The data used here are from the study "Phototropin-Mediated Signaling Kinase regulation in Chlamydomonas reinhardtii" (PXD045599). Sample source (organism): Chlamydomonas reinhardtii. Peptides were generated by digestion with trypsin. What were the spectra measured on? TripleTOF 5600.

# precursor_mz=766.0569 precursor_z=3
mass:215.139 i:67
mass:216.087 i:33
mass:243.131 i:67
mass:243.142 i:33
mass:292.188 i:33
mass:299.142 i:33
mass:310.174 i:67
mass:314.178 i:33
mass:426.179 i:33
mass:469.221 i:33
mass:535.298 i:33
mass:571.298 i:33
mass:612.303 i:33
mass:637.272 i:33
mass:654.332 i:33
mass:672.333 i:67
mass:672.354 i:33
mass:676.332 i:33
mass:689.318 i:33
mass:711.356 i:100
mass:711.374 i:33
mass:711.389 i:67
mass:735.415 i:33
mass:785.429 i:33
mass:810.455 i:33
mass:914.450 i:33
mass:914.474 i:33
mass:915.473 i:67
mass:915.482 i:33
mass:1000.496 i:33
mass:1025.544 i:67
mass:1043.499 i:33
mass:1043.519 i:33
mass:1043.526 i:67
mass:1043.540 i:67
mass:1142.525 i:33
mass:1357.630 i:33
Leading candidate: IEAPSNVVETNVEELTNFYK
P(correct): 0.90
Chemical formula: C102H158N24O36 | Calculated monoisotopic mass: 2295.1271 Da | Matched intensity: 31% | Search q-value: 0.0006 | Source protein: Pyruvate dehydrogenase E1 component subunit alpha (CHLRE_07g337650v5, A0A2K3DKC3) | Observed mass: 2295.149 Da | Stretches of unproven order: I1-E2, A3-N6, V8-V12, N17-F18, Y19-K20
Ion assignments:
mass:215.139 i:67 ann:a2
mass:216.087 i:33 ann:?
mass:243.131 i:67 ann:b2
mass:243.142 i:33 ann:?
mass:292.188 i:33 ann:?
mass:299.142 i:33 ann:?
mass:310.174 i:67 ann:y2
mass:314.178 i:33 ann:?
mass:426.179 i:33 ann:?
mass:469.221 i:33 ann:?
mass:535.298 i:33 ann:?
mass:571.298 i:33 ann:y4
mass:612.303 i:33 ann:b6
mass:637.272 i:33 ann:?
mass:654.332 i:33 ann:y5-H2O
mass:672.333 i:67 ann:y5
mass:672.354 i:33 ann:?
mass:676.332 i:33 ann:?
mass:689.318 i:33 ann:?
mass:711.356 i:100 ann:?
mass:711.374 i:33 ann:b7
mass:711.389 i:67 ann:?
mass:735.415 i:33 ann:?
mass:785.429 i:33 ann:y6
mass:810.455 i:33 ann:?
mass:914.450 i:33 ann:y7
mass:914.474 i:33 ann:?
mass:915.473 i:67 ann:?
mass:915.482 i:33 ann:?
mass:1000.496 i:33 ann:?
mass:1025.544 i:67 ann:?
mass:1043.499 i:33 ann:y8
mass:1043.519 i:33 ann:?
mass:1043.526 i:67 ann:?
mass:1043.540 i:67 ann:?
mass:1142.525 i:33 ann:?
mass:1357.630 i:33 ann:?